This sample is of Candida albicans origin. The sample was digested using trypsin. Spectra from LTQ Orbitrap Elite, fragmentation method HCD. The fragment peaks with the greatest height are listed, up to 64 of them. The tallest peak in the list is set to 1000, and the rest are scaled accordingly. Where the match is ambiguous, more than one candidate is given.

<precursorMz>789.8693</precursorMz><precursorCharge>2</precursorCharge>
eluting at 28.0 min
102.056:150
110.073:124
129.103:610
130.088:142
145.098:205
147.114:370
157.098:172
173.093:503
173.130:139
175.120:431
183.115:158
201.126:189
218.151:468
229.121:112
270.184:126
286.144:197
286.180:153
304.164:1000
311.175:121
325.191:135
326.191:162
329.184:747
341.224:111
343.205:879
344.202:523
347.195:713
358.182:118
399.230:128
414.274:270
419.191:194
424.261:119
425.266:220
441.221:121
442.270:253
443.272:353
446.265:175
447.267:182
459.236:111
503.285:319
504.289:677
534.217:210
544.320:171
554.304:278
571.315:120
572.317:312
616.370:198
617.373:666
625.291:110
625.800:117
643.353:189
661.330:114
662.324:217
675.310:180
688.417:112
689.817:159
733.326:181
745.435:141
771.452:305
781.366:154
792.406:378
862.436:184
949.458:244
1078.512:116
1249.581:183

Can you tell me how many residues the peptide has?
14 residues long.

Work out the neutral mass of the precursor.
1577.724 Da, the result of (m/z minus 1.00728) times 2.

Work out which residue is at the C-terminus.
Arginine [R].

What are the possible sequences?
LSEGNESSLKDDER (99%)

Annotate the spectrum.
175.120 y1
304.164 y2
419.191 y3
534.217 y4
662.324 y5
862.436 y7
949.458 y8
1078.512 y9
1249.581 y11
625.291 y11++
689.817 y12++
733.326 y13++
201.126 b2
183.115 b2-H2O
173.130 a2
781.366 precursor-NH3++
102.056 imm(E)

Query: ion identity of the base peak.
You are looking at y2 at m/z 304.164, which corresponds to the last 2 residues (ER), charge 1+.

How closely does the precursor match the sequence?
The theoretical m/z is 789.8657, which gives an error of +4.5 ppm.

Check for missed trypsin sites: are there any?
Yes, 1: after K10.